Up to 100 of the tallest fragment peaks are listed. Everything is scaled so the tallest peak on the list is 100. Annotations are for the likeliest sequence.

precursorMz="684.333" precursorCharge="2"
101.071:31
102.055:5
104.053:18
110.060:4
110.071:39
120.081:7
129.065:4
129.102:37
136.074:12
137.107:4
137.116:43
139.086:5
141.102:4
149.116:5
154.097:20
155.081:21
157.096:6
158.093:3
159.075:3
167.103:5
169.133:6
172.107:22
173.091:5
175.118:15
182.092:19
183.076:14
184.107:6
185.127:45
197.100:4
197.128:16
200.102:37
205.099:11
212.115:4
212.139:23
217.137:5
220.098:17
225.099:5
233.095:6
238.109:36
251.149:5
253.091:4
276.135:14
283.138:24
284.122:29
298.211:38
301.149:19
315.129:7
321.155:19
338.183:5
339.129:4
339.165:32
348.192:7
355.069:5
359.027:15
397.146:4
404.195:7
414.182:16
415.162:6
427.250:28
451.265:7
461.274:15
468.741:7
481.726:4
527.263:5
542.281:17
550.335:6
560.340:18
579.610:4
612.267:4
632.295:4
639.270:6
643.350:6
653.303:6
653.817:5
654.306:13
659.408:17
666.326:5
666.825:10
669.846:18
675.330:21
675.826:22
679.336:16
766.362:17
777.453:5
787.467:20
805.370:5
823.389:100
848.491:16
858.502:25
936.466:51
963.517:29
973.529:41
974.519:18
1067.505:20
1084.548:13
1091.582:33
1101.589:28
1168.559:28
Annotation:
185.127,y1 +R[+10.0083]
298.211,y2 +L
427.250,y3 +E
542.281,y4 +D
679.336,y5 +H
766.362,y6 +S
823.389,y7 +G
936.466,y8 +L
468.741,y8^2
1067.505,y9 +M
1168.559,y10 +T
200.102,b2 +QA
301.149,b3 +T
805.370,y7-H2O
182.092,b2-H2O
183.076,b2-NH3
283.138,b3-H2O
284.122,b3-NH3
414.182,b4-H2O
415.162,b4-NH3
527.263,b5-H2O
101.071,a1
172.107,a2
675.330,prec-H2O^2
675.826,prec-NH3^2
155.081,internal-AT-H2O
173.091,internal-AT
205.099,internal-TM-CO
225.099,internal-SH
233.095,internal-TM
253.091,internal-HD
397.146,internal-GSHD
102.055,imm(E)
104.053,imm(M)
110.071,imm(H)
Top candidate: QATMLGSHDELR[+10.0083]
Assignment confidence: very high, 99%
Mods: a heavy SILAC label on R12
Formula: C49[13C]6H92N14[15N]4O20S
Calculated mass: 1366.6539 Da
Share of listed intensity explained: 49%
Bonds covered: 10 of 11
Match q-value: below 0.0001
From protein: DNA-directed RNA polymerase I subunit RPA1 (POLR1A, O95602)

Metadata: Sample species: Homo sapiens. Enzyme used for proteolysis: trypsin. MS/MS on Q Exactive, fragmentation by HCD.